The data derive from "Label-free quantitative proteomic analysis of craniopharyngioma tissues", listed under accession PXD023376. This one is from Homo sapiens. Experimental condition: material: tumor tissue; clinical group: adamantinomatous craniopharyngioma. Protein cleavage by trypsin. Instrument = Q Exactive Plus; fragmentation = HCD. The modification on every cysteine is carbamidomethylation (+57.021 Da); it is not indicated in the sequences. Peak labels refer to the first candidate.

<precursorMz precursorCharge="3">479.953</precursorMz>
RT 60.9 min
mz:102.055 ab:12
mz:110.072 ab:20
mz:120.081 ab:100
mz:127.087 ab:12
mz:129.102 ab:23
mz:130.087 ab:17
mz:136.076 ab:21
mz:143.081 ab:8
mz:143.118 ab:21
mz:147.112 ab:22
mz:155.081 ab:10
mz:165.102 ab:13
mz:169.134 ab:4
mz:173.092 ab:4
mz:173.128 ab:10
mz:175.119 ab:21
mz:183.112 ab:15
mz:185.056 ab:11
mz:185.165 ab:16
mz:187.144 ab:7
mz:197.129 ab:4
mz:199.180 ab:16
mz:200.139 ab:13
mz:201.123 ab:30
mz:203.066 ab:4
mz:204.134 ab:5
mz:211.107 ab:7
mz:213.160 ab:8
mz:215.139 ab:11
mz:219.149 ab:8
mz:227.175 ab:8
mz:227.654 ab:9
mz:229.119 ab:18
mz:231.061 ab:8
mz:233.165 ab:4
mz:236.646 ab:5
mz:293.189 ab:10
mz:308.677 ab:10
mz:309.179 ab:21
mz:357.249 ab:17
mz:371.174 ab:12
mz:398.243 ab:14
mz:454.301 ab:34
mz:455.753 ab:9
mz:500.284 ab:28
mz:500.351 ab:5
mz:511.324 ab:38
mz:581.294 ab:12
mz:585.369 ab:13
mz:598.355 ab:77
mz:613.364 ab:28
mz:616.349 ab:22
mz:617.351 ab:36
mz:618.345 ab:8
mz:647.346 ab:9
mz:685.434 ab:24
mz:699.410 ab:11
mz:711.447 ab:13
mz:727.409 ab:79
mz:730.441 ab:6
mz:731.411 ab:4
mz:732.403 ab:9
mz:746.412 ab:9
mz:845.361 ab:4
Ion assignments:
102.055: imm E
127.087: b2-17^2
129.102: y1-18
130.087: y1-17
147.112: y1
227.654: y4^2
357.249: y3
454.301: y4
455.753: b8-17^2
500.284: b4
511.324: y5
585.369: a5
598.355: y6
613.364: b5
699.410: a6
727.409: b6
Best candidate: LRETLNISGPPLK, probability 0.99
Modified residues: none | Share of listed intensity explained: 39% | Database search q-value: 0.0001 | Precursor neutral mass: 1436.837 Da | Order not shown by the fragments: L1-T4, P11-L12